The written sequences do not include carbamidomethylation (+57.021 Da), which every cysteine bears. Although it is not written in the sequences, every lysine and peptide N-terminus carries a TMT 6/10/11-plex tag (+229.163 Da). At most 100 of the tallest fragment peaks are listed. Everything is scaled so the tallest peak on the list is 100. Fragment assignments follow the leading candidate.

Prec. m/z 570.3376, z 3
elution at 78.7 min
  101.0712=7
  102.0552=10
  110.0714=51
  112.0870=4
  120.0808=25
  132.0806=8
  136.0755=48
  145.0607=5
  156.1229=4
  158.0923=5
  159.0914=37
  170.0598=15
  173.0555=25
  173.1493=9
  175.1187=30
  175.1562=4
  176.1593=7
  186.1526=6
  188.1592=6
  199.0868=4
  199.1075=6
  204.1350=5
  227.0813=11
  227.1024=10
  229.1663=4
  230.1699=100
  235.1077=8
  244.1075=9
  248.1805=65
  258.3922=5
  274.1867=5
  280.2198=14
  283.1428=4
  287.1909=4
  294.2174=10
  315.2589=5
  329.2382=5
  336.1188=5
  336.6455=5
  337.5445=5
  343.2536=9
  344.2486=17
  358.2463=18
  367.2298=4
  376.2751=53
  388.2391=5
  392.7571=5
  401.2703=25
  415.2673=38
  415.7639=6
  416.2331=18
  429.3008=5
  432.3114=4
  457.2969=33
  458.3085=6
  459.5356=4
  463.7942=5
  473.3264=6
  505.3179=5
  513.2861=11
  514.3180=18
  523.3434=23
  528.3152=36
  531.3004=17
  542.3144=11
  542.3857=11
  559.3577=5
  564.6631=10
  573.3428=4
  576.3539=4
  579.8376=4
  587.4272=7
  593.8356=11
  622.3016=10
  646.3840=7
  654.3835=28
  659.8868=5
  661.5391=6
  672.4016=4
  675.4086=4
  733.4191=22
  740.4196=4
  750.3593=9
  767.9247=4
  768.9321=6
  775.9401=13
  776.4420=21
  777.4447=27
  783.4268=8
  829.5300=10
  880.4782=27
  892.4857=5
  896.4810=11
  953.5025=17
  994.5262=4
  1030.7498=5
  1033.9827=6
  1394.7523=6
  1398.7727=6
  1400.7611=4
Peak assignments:
ion	m/z
immonium Q	101.0712
immonium E	102.0552
immonium F	120.0808
tag ion	230.1699
b1^2	294.2174
b2^2	358.2463
y1	376.2751
b3^2	415.2673
b4^2	463.7942
y2	523.3434
b5^2	528.3152
prec-NH3^3	564.6631
b1	587.4272
b6^2	593.8356
y3	654.3835
y4	783.4268
b3	829.5300
y5	880.4782
y6	994.5262
Leading candidate: KQNPEMFK
Estimated confidence: confident
Formula: C69[13C]12H132N15[15N]3O19S; Precursor error: -2.4 ppm; Bonds covered: 7 of 7; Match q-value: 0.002; Protein: Ubiquitin-conjugating enzyme E2 K (Ube2k, P61087); Position in protein: 135-142; Protein's organism: Mus musculus; Neutral mass: 1707.991 Da; Residues the ladder does not order: none

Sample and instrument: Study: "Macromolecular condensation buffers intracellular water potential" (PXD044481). Origin (species): Mus musculus. The sample: material: primary lung fibroblasts; tmt channels: control, hypoosmotic, hyperosmotic, low temperature, high temperature (duplicates) mixed in one run. Digestion: trypsin. The mass spectrometer used was Q Exactive, with HCD as the fragmentation method.